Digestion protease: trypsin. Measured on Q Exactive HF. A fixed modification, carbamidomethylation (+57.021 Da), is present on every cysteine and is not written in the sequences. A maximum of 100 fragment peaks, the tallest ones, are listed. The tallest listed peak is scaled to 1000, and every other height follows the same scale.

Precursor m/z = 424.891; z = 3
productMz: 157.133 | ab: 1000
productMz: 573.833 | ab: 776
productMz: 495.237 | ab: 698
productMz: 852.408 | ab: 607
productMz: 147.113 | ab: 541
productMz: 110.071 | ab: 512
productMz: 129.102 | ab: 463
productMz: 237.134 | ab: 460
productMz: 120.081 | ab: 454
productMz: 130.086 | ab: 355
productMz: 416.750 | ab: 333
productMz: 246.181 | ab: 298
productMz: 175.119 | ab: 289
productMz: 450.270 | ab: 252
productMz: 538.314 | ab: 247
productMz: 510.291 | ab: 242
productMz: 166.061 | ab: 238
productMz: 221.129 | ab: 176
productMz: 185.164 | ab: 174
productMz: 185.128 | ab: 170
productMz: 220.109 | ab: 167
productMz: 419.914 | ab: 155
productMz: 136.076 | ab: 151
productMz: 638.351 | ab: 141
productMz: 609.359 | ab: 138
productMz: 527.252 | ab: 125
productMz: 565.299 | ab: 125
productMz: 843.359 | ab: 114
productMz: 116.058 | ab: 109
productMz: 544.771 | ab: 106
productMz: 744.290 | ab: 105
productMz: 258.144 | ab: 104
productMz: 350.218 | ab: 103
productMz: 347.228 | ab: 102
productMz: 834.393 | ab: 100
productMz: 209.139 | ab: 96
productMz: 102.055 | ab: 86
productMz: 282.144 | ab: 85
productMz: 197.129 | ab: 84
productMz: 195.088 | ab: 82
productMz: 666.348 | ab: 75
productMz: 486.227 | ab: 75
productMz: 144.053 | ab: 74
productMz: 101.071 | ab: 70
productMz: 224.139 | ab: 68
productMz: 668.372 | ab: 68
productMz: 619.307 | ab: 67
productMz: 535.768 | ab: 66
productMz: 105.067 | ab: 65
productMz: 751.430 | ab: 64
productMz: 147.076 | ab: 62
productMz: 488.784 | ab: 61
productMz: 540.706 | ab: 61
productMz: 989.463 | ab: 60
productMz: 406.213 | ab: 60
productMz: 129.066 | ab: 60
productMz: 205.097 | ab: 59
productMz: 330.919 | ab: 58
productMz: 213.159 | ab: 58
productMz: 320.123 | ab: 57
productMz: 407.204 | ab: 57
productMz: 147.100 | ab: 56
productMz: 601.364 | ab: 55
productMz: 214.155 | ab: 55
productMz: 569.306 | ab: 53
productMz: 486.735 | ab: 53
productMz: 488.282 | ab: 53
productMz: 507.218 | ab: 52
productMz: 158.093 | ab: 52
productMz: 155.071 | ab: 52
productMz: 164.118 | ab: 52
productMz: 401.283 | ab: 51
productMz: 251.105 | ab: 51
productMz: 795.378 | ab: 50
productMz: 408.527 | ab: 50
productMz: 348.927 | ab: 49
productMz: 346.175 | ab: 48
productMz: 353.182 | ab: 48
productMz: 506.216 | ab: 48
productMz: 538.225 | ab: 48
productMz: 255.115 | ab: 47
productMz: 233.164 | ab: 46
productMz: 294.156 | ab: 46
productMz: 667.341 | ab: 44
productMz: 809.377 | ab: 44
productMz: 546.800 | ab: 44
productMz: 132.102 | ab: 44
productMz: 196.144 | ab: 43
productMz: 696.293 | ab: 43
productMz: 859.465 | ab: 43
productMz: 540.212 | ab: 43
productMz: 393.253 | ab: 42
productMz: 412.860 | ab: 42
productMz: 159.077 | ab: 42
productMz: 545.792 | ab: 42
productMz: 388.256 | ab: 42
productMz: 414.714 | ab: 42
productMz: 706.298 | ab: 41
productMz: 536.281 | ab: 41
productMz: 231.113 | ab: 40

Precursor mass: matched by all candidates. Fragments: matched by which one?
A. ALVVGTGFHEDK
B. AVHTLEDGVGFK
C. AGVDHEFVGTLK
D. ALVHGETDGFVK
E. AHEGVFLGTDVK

D
Ion matches (b and y): 5 for A, 2 for B, 2 for C, 13 for D and 3 for E.

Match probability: 99%
Assigned peaks:
- 157.133: a2
- 495.237: y9++
- 852.408: y8
- 147.113: y1
- 110.071: imm(H)
- 129.102: y1-H2O
- 237.134: int VH
- 120.081: imm(F)
- 130.086: y1-NH3
- 246.181: y2
- 450.270: y4
- 185.164: int LV-CO
- 185.128: b2
- 565.299: y5
- 544.771: y10++
- 350.218: int LVH
- 834.393: y8-H2O
- 209.139: int VH-CO
- 102.055: imm(E)
- 197.129: y3++
- 195.088: int HG
- 666.348: y6
- 486.227: y9-H2O++
- 535.768: y10-H2O++
- 989.463: y9
- 205.097: int GF
- 213.159: int LV
- 320.123: int DGF
- 795.378: y7
- 294.156: int VHG
- 393.253: y3